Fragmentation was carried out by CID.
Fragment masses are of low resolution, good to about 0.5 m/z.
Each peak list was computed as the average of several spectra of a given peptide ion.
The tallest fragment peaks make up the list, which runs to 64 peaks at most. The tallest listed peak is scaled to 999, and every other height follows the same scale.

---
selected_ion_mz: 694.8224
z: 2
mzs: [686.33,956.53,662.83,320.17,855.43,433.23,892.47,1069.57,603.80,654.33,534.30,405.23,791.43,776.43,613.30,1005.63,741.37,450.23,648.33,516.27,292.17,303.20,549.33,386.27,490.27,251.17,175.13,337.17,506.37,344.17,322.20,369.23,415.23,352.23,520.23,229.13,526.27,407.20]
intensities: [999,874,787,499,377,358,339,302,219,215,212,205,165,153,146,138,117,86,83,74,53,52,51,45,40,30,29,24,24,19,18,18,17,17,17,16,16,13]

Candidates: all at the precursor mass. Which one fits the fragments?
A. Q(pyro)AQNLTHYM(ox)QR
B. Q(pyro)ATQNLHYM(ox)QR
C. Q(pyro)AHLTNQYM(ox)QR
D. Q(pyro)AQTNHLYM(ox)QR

Q(pyro)AHLTNQYM(ox)QR (C).

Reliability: 99%
Peak assignments:
m/z 175.13: y1+
m/z 450.23: y3+
m/z 613.30: y4+
m/z 741.37: y5+
m/z 855.43: y6+
m/z 956.53: y7+
m/z 1069.57: y8+
m/z 603.80: y9++
m/z 320.17: b3+
m/z 433.23: b4+
m/z 534.30: b5+
m/z 648.33: b6+
m/z 776.43: b7+
m/z 415.23: b4-H2O+
m/z 516.27: b5-H2O+
m/z 292.17: a3+
m/z 405.23: a4+
m/z 506.37: a5+